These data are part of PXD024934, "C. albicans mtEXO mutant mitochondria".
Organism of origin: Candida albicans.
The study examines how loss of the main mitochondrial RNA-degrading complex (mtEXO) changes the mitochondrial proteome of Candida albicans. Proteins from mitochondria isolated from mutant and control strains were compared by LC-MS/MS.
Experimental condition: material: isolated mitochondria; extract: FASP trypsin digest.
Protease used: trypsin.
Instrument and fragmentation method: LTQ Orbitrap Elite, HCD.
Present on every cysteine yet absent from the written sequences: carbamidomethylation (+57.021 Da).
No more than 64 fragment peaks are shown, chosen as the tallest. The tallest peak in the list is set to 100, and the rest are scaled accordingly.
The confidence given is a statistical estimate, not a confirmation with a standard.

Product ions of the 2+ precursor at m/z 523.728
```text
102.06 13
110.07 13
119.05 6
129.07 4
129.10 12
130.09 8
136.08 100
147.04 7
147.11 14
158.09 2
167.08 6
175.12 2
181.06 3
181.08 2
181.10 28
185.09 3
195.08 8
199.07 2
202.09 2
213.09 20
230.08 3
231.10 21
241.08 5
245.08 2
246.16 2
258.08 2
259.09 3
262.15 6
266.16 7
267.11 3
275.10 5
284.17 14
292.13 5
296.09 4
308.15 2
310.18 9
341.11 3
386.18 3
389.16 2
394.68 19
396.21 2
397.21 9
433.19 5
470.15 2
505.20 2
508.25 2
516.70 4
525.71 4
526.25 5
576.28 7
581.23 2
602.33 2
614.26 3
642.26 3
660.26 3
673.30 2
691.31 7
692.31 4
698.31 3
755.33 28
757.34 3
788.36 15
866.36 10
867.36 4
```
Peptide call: YQGGDESYK (99%)
Modified residues: none | Calculated mass: 1045.4353 Da | Protein match: ATPase expression protein 2, mitochondrial (CAALFM_C306740WA, Q5ADL2) | Taxon: Candida albicans | Observed mass: 1045.441 Da | Order not fixed by the main ion series: Y1-Q2, G4-D5
Fragment assignments: 147.11 is y1 | 310.18 is y2 | 397.21 is y3 | 526.25 is y4 | 698.31 is y6 | 755.33 is y7 | 292.13 is b2 | 129.10 is y1-H2O | 130.09 is y1-NH3 | 866.36 is y8-NH3 | 433.19 is y8-H2O++ | 275.10 is b2-NH3 | 230.08 is int(GGD) | 102.06 is imm. E | 136.08 is imm. Y